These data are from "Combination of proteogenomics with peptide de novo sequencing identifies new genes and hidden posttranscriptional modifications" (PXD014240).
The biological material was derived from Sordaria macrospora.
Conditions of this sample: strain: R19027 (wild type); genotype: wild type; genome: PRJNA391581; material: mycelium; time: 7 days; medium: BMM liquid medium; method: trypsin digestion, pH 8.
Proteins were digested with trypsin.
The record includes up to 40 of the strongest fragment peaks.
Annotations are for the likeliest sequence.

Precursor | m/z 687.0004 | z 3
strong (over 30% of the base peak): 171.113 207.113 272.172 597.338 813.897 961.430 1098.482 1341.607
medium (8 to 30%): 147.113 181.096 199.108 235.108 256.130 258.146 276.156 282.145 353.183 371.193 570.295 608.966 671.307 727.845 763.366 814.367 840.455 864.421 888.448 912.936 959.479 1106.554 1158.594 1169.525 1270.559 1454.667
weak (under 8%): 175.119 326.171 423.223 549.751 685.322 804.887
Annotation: 147.113 = y(1), 276.156 = y(2), 423.223 = y(3), 570.295 = y(4), 685.322 = y(5), 814.367 = y(6), 961.430 = y(7), 1098.482 = y(8), 549.751 = y(8)++, 1169.525 = y(9), 1270.559 = y(10), 1341.607 = y(11), 671.307 = y(11)++, 1454.667 = y(12), 727.845 = y(12)++, 763.366 = y(13)++, 813.897 = y(14)++, 864.421 = y(15)++, 912.936 = y(16)++, 608.966 = y(16)+++, 235.108 = b(2), 258.146 = y(2)-H2O, 804.887 = y(14)-H2O++, 207.113 = a(2), 171.113 = internal-PT-CO, 181.096 = internal-PT-H2O, 199.108 = internal-PT, 371.193 = internal-PTTA
Proposed peptides: {"AYPTTAIATAHFEDFFEK": "near certain, 99%"}
Chemical formula: C97H135N21O29
Calculated mass: 2057.9735 Da
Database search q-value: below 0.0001
Protein's organism: Sordaria macrospora
Order not fixed by the main ion series: A1-Y2